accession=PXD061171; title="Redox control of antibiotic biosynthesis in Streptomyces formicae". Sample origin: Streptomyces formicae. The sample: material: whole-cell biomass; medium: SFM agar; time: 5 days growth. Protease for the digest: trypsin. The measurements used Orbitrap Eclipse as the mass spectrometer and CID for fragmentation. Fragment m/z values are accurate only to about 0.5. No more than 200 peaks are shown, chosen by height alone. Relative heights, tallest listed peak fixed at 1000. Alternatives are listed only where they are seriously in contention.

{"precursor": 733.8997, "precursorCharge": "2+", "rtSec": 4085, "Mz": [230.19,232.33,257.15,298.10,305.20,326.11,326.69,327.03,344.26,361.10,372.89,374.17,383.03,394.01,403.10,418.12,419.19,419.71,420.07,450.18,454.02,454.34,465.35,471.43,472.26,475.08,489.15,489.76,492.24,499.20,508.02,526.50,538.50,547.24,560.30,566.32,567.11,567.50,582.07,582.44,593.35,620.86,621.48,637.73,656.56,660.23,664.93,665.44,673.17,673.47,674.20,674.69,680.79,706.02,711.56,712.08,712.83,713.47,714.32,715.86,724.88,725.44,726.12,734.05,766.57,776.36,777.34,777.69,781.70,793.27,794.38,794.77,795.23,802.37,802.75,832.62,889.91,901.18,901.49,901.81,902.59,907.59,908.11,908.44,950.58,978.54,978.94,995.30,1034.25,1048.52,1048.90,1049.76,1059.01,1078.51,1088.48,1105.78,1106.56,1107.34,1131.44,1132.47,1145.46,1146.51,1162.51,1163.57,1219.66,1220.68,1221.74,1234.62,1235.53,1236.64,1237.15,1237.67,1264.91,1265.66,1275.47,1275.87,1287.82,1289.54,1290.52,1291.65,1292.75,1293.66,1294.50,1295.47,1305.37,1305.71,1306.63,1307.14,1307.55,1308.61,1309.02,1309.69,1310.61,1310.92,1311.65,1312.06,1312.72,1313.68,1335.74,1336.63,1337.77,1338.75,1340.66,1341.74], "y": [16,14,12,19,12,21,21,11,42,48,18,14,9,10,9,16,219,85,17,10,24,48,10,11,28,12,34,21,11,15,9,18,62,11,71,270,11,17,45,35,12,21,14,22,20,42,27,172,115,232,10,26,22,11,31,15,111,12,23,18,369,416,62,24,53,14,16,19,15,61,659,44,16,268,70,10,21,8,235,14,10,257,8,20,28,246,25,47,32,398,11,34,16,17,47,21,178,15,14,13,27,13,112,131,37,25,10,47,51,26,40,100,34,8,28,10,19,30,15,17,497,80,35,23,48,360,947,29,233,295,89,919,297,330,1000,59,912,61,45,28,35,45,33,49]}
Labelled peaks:
361.10,y3
489.15,y4
560.30,y5
673.47,y6
802.37,y7
901.49,y8
1048.52,y9
419.19,b1
566.32,b2
665.44,b3
794.38,b4
907.59,b5
978.54,b6
1106.56,b7
1163.57,b8
1292.75,b9
472.26,y4-NH3
950.58,a6
724.88,precursor-H2O^2
1293.66,b9 13C
Interpretation: [+304.2071]-NFVELAQGER
Certainty: 99%
Calculated mass: 1465.7850 Da
Precursor mass error: -0.1 ppm
Share of listed intensity explained: 33%
Bonds covered: 9 of 9
Source protein: Peptidyl-prolyl cis-trans isomerase (KY5_4089, A0A291QC88)
Location: 31-40
Taxon: Streptomyces formicae
Neutral mass: 1465.785 Da
Order taken from the database: none